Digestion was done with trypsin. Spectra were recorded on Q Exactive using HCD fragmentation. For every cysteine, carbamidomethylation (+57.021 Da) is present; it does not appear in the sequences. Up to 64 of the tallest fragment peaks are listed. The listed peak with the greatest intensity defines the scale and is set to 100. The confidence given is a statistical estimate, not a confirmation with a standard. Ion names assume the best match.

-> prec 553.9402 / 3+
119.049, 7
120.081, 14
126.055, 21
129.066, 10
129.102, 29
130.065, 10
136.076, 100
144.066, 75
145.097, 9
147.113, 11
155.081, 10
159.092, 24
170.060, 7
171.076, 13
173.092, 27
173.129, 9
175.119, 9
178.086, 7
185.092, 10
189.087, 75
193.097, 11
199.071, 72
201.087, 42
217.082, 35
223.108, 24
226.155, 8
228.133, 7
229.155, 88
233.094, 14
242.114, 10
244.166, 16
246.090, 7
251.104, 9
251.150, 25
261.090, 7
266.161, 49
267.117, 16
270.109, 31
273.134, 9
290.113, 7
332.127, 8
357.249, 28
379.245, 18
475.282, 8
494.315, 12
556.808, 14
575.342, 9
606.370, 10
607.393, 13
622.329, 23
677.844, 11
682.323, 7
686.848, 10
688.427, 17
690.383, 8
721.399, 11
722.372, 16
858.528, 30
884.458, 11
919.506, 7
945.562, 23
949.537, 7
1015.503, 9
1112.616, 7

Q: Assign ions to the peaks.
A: 136.076 (immonium Y) | 229.155 (y2+) | 189.087 (a2+) | 199.071 (b2-H2O+) | 266.161 (internal HK) | 201.087 (internal AE) | 217.082 (b2+) | 270.109 (b3-H2O+) | 357.249 (y3+) | 173.092 (internal TA) | 251.150 (internal LH) | 622.329 (y10++) | 379.245 (internal LHK) | 722.372 (y12++) | 233.094 (internal EM-CO) | 556.808 (y9++) | 607.393 (y5+) | 494.315 (y4+) | 677.844 (y11-H2O++) | 155.081 (internal TA-H2O) | 686.848 (y11++) | 145.097 (internal TA-CO) | 226.155 (internal KP) | 332.127 (internal AEM) | 475.282 (y8++) | 949.537 (y8+) | 1112.616 (y9+) | 228.133 (internal NI) | 261.090 (internal EM)

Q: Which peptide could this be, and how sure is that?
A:
#1 DTAEMYDNILHKPL, probability 99%

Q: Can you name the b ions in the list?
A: b2.